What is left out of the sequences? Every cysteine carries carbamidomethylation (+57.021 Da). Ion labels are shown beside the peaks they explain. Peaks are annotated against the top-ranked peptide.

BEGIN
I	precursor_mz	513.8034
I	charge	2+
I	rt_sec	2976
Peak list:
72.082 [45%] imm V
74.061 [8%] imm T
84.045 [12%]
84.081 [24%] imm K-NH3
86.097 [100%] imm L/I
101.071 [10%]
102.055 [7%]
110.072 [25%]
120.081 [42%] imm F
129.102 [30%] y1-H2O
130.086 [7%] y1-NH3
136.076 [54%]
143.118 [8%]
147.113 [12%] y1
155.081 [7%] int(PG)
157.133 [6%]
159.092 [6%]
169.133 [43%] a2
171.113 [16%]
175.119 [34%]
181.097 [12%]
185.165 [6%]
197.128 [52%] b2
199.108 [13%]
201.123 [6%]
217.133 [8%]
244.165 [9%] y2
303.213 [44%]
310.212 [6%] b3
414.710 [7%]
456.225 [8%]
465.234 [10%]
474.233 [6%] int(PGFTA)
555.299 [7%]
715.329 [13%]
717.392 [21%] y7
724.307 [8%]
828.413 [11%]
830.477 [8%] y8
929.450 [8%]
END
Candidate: PVLPGFTAPK
Confidence: 55%

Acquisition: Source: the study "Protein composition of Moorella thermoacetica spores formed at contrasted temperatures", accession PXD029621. The sample was prepared from Moorella thermoacetica ATCC 39073. Sample details: strain: ATCC 39073; material: spores; treatment: sporulation at 55 °C; medium: meat liver agar; extract: total spore protein extract. The digesting enzyme was trypsin. For these measurements the instrument was Exactive Plus and fragmentation was done by HCD.